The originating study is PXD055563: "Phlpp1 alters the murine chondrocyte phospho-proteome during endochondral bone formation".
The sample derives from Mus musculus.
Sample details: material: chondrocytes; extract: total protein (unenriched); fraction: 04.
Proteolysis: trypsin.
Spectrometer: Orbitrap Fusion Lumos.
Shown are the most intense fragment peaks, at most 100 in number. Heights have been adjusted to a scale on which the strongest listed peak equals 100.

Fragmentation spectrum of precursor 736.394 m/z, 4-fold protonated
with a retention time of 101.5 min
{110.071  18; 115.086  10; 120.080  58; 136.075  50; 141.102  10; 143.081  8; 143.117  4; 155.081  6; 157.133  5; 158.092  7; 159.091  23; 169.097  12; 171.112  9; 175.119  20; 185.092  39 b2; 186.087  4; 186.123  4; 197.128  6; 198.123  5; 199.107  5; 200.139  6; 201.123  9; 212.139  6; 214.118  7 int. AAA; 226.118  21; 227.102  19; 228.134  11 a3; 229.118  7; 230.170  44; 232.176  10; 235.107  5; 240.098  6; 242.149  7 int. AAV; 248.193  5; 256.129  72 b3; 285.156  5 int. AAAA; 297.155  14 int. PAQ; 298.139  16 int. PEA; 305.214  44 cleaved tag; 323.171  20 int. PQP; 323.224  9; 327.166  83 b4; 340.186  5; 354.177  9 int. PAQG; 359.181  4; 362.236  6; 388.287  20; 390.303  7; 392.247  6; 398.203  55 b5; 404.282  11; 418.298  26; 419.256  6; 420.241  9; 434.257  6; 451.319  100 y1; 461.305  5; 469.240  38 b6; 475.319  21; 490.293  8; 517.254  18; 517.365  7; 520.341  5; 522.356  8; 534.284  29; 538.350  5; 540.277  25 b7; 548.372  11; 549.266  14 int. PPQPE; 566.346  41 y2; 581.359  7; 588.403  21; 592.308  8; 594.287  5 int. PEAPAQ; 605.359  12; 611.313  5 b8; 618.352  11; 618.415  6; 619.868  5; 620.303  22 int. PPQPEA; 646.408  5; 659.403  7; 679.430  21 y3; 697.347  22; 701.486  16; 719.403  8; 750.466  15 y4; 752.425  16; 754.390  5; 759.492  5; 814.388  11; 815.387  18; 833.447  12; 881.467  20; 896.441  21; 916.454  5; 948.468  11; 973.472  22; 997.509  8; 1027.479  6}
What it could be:
1. (+42.01)-AAAAAAAAVGDPQPPQPEAPAQGLALDK(+304.21) (confidence 90%)
Monoisotopic mass: 2941.5470 Da
Explained intensity: 42%
Backbone bonds with an ion: 11 of 27
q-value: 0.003
Protein: E3 ubiquitin-protein ligase UBR3 (Ubr3, Q5U430)
Organism: Mus musculus
Measured neutral mass: 2941.547 Da
Residues whose order the peaks leave open: A1-A2, V9-L24